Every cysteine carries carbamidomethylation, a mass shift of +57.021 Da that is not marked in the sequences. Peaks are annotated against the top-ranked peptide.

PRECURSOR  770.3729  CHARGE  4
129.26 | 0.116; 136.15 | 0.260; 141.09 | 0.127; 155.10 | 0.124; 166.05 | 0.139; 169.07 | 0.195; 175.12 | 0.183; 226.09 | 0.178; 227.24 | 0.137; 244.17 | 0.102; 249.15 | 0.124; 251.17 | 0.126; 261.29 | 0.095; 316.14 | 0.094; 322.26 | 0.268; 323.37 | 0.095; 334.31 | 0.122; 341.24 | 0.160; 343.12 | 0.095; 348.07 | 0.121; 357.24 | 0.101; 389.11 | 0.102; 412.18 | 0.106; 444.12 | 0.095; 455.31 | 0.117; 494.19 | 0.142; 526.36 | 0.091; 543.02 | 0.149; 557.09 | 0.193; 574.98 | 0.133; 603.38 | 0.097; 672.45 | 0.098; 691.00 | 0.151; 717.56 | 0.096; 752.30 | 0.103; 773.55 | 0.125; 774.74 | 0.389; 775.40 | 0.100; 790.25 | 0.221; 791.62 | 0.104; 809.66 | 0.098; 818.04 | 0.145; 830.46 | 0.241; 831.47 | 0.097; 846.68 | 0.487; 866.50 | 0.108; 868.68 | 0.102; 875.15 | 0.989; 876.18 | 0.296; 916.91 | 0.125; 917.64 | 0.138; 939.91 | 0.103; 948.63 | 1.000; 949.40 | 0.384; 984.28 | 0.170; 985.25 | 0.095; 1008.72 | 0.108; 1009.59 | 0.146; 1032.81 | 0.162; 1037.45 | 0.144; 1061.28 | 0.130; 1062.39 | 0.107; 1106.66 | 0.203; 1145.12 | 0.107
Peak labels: 948.63: y(18)(2+), 875.15: y(17)(2+), 846.68: y(16)(2+), 774.74: y(14)(2+), 136.15: imm Y, 830.46: y(7), 790.25: b(8), 175.12: y(1), 984.28: y(19)(2+), 1032.81: y(20)(2+), 818.04: y(15)(2+), 1061.28: y(21)(2+), 1145.12: y(23)(2+), 672.45: y(5), 831.47: y(7) iso1, 603.38: y(10)(2+), 444.12: y(3) or b(4)-H2O
Suggested sequence: NPYSLGASPAGPAFGGSPASSMEDASEVIRR [99%]
Modified residues: none
Chemical formula: C131H204N38O46S
Monoisotopic mass: 3077.4513 Da
Share of listed intensity explained: 43%
Observed mass: 3077.462 Da
Stretches of unproven order: N1-S8, P9-A10, P18-S21, M22-D24, A25-S26, E27-R30

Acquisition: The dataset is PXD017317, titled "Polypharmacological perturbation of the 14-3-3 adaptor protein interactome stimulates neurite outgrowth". Sample organism: Rattus norvegicus. Protein cleavage by trypsin. The peptides were measured on Orbitrap Fusion. Fragment tolerance: 0.5 m/z.